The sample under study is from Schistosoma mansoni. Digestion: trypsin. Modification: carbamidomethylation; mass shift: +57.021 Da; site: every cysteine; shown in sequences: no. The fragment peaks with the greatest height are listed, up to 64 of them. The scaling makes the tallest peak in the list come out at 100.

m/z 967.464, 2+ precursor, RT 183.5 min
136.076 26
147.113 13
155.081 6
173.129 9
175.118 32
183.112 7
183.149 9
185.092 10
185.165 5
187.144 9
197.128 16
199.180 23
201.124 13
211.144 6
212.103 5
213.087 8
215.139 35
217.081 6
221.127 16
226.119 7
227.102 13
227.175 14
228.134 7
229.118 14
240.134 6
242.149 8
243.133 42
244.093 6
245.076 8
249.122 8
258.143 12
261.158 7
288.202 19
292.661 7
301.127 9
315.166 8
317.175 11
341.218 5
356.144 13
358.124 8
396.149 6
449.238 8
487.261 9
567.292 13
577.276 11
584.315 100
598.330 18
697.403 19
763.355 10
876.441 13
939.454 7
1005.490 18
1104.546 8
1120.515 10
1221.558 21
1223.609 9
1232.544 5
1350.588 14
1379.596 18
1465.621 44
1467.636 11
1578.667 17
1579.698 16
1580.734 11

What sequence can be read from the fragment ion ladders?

The precursor has m/z 967.464 and charge 2+, which gives a neutral mass of 1932.913 Da.

The y-ion series, read from the C-terminus, with a start of 19.018 (water plus a proton):
y1 175.118: +156.100 = R
y2 288.202: +113.084 = L/I
y4 577.276: +289.074 = possibly C(+57.02) + E
y5 763.355: +186.079 = W
y6 876.441: +113.086 = L/I
y7 1005.490: +129.049 = E
y8 1120.515: +115.025 = D
y9 1221.558: +101.043 = T
y10 1350.588: +129.030 = E
y11 1465.621: +115.033 = D
Remaining mass between the last y ion and MH+: 468.30 = a stretch that the mass alone does not identify

Sequence with mass gaps: [468.30]DETDELW[289.074]LR. Any L could be I.

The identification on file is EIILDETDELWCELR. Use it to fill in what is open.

- EIIL: calculated 468.295, observed 468.30
- C(cam)E: calculated 289.073, observed 289.074
The whole peptide comes to 1932.914 Da, against 1932.913 measured.

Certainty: 99%
Identified fragments:
| m/z | ion |
|---|---|
| 175.118 | y1 |
| 215.139 | a2 |
| 243.133 | b2 |
| 288.202 | y2 |
| 577.276 | y4 |
| 763.355 | y5 |
| 876.441 | y6 |
| 1005.490 | y7 |
| 1120.515 | y8 |
| 1221.558 | y9 |
| 1350.588 | y10 |
| 1465.621 | y11 |